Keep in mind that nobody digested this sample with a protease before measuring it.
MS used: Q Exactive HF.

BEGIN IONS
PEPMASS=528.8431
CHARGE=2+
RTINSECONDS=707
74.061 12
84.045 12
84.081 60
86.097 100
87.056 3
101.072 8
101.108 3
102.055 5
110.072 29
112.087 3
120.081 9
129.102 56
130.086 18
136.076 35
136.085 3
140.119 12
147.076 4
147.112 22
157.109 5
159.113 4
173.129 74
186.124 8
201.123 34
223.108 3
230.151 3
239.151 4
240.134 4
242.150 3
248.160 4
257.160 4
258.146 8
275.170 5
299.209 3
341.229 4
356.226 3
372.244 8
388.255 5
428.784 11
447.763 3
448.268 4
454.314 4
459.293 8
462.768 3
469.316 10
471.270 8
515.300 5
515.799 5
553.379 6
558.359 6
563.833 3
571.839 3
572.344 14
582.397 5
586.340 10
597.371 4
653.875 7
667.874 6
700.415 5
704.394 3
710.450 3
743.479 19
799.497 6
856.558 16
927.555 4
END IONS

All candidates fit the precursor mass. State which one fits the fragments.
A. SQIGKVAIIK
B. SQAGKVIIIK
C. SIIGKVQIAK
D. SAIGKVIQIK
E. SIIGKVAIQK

(E)

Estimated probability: 99%
Annotated peaks:
84.045 Imm-Q-NH3
84.081 Imm-K-NH3
86.097 Imm-L/I
101.072 Imm-Q
101.108 Imm-K
129.102 y1-H2O
130.086 y1-NH3
147.112 y1
173.129 a2
186.124 int GK
201.123 b2
242.150 int IQ
257.160 y2-H2O
258.146 y2-NH3
275.170 y2
299.209 int IGK
356.226 int GKVA
372.244 y7 2+
388.255 y3
428.784 y8 2+
459.293 y4
558.359 y5
743.479 y7
856.558 y8